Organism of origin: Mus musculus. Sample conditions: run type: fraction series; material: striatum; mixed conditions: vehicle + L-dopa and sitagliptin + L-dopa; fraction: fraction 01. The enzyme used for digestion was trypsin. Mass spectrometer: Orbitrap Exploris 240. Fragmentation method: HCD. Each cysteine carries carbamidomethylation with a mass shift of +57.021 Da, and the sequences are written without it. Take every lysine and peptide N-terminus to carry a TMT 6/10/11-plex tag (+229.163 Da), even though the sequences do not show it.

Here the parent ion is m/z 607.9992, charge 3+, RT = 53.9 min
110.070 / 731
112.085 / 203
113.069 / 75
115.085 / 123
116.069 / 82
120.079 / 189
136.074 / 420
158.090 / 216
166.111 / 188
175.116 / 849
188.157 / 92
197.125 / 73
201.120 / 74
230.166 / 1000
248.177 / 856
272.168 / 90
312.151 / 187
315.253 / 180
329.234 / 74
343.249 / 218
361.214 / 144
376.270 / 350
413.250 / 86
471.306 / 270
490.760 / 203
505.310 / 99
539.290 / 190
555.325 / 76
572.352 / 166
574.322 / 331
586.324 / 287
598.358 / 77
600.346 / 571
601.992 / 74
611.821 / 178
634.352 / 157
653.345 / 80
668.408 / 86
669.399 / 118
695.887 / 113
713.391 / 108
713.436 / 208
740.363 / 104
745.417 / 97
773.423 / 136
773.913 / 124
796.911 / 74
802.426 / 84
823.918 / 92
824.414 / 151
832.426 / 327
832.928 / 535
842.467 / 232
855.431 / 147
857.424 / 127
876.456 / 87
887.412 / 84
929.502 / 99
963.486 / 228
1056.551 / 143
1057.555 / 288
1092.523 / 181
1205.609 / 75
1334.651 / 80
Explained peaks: [(175.116, "y1 +R"), (574.322, "y5"), (490.760, "y8^2 +SYR"), (611.821, "y10^2 +LE"), (740.363, "y12^2 +QE"), (343.249, "b1 +L"), (471.306, "b2 +Q"), (600.346, "b3 +E"), (713.436, "b4 +L"), (842.467, "b5 +E"), (929.502, "b6 +S"), (653.345, "b9^2 +YRG"), (773.913, "b11^2 +IQ"), (158.090, "y1-NH3"), (713.391, "y6-NH3"), (876.456, "y7-NH3"), (963.486, "y8-NH3"), (1092.523, "y9-NH3"), (1205.609, "y10-NH3"), (1334.651, "y11-NH3"), (315.253, "a1"), (572.352, "a3"), (601.992, "p-H2O^3"), (112.085, "Imm-R-NH3"), (136.074, "Imm-Y"), (230.166, "intact tag")]
Likeliest peptide: LQELESYRGIQTR (0.99)
Formula: C76[13C]4H133N22[15N]O25
Calculated monoisotopic mass: 1820.9948 Da
Intensity explained: 48%
Cleavages seen: 10 of 12
Species: Mus musculus
Order not fixed by the main ion series: Y7-R8, I10-Q11